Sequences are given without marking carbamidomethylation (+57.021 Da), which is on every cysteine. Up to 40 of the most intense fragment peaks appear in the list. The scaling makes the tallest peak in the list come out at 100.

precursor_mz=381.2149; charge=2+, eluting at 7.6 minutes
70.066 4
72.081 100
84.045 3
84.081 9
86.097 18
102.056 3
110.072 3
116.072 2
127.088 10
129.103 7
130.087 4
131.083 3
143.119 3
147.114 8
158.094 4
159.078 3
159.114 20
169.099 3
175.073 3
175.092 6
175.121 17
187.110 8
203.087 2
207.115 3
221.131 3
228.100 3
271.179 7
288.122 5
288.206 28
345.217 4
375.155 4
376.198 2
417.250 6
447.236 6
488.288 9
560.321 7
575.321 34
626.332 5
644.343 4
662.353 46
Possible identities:
  VSSAEIR - near certain
Mods: none
Formula: C31H56N10O12
Mass error: +9.6 ppm
Matched intensity: 78%
Cleavages seen: 6 of 6
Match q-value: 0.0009
Precursor neutral mass: 760.415 Da
Order taken from the database: none
Annotation: 72.081: imm V, 662.353: y6, 575.321: y5, 288.206: y2, 159.114: a2, 86.097: imm L/I, 175.121: y1, 488.288: y4, 187.110: b2, 271.179: y2-NH3, 417.250: y3, 288.122: internal SAE, 158.094: y1-NH3, 375.155: internal SSAE, 644.343: y6-H2O, 159.078: internal SA, 102.056: imm E, 169.099: b2-H2O, 131.083: internal SA-CO, 84.045: imm E-H2O, 175.073: internal SS

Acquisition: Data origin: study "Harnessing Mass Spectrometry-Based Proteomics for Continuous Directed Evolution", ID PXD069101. The sample analysed here came from Saccharomyces cerevisiae. Sample conditions: method: nano C18 LC, Orbitrap Fusion DDA, label-free. Peptides were generated by digestion with trypsin. The data were collected using HCD fragmentation.